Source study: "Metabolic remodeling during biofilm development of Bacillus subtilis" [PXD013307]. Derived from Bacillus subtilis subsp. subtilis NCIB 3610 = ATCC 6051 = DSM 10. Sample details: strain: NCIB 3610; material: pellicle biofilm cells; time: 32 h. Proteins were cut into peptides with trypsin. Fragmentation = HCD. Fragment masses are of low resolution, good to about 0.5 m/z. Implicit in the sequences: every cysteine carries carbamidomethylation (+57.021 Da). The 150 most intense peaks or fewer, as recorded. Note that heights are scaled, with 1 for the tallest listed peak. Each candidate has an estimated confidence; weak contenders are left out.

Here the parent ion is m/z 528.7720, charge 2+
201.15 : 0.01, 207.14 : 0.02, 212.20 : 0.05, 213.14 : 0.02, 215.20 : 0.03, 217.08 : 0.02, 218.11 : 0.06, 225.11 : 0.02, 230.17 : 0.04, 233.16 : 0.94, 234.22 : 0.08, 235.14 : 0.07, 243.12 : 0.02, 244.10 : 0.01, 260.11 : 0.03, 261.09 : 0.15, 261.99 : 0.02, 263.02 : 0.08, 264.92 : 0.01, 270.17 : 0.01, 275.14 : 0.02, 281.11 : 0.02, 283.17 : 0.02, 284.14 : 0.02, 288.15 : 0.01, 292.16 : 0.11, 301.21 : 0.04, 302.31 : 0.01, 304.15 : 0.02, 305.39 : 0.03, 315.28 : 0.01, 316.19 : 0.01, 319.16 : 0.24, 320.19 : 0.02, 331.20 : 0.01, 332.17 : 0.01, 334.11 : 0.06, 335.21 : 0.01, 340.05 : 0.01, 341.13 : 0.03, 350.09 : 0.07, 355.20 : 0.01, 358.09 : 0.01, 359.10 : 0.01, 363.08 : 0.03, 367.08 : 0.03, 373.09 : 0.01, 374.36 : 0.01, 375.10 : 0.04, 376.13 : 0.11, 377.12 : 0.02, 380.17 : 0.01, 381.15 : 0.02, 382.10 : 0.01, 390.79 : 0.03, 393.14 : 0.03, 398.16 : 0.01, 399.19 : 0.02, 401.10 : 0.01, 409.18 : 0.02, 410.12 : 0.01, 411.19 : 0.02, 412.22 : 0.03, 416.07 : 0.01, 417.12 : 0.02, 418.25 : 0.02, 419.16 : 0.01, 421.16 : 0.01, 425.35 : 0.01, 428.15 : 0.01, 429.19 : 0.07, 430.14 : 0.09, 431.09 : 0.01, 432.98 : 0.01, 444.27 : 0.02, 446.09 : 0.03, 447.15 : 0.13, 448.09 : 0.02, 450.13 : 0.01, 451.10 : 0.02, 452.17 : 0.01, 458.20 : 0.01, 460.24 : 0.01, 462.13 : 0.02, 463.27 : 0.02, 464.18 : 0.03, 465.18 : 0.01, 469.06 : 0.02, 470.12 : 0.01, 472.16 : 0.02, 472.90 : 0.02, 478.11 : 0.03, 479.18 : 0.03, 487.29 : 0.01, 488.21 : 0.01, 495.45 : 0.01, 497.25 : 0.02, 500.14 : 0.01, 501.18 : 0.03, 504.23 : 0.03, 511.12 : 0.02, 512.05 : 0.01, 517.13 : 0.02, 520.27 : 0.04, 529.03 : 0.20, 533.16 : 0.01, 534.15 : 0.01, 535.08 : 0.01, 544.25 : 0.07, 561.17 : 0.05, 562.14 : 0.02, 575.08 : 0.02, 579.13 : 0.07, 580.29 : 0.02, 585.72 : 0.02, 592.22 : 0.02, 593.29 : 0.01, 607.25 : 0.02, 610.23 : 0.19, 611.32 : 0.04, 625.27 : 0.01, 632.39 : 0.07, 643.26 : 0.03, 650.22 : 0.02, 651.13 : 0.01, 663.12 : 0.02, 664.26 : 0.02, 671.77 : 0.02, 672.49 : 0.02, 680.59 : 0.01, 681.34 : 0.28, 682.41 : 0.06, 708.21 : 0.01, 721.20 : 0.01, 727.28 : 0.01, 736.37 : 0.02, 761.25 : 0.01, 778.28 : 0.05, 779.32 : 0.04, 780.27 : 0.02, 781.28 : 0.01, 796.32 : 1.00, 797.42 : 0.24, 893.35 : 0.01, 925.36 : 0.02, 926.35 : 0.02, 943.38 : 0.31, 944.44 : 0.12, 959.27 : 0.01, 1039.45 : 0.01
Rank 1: LFDAYQTAK (99%)
PTMs: none
Elemental formula: C49H73N11O15
Calculated monoisotopic mass: 1055.5288 Da
Precursor mass error: +0.6 ppm
Protein's organism: Bacillus subtilis
Residues the ladder does not order: A4-Q6, A8-K9
Ions assigned: y2 (218.11); a2 (233.16); b2-H2O (243.12); b2 (261.09); y3-H2O (301.21); y3 (319.16); y6++ (341.13); b3 (376.13); b3 isotope (377.12); y4-NH3 (430.14); y4-NH3 isotope (431.09); y4 or b4 (447.15); y5 or b5 (610.23); y6-NH3 (664.26); y6 (681.34); y6 isotope (682.41); y7-H2O (778.28); y7 (796.32); y7 isotope (797.42); y8-H2O (925.36); y8-H2O isotope (926.35); y8 (943.38); y8 isotope (944.44)